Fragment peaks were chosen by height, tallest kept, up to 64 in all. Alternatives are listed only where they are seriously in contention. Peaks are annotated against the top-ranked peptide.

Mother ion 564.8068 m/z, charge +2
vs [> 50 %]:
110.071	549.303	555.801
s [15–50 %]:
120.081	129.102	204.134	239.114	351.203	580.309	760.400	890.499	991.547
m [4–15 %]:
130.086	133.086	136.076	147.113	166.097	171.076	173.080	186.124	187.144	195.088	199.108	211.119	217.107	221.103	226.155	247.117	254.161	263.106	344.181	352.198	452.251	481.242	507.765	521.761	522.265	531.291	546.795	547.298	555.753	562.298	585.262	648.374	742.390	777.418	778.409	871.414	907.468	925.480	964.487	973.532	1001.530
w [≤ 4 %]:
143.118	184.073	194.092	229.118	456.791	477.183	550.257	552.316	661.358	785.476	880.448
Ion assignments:
mz,ion
147.113,y1 +K
204.134,y2 +G
351.203,y3 +F
452.251,y4 +T
549.303,y5 +P
648.374,y6 +V
777.418,y7 +E
890.499,y8 +I
991.547,y9 +T
239.114,b2 +HT
352.198,b3 +I
481.242,b4 +E
580.309,b5 +V
778.409,b7 +PT
925.480,b8 +F
129.102,y1-18
130.086,y1-17
186.124,y2-18
531.291,y5-18
973.532,y9-18
221.103,b2-18
562.298,b5-18
760.400,b7-18
907.468,b8-18
964.487,b9-18
211.119,a2
552.316,a5
555.801,prec-18^2
199.108,int(PT)
229.118,int(EV)
344.181,int(TIE)
110.071,H immonium
120.081,F immonium
Top hit: HTIEVPTFGK (prob. 99%)
PTMs: none | Theoretical neutral mass: 1127.5975 Da | Error: +1.4 ppm | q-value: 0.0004 | Protein: Apolipoprotein B-100 (APOB, P04114) | Residues: 2748-2757 | Stretches of unproven order: none

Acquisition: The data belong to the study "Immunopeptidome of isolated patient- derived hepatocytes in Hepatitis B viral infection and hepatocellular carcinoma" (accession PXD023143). The sample was prepared from Homo sapiens. Sample details: extract: HLA-I bound peptides (immunoprecipitation). The peptides were analyzed without enzymatic digestion. How were the spectra acquired? On Orbitrap Fusion Lumos, using HCD.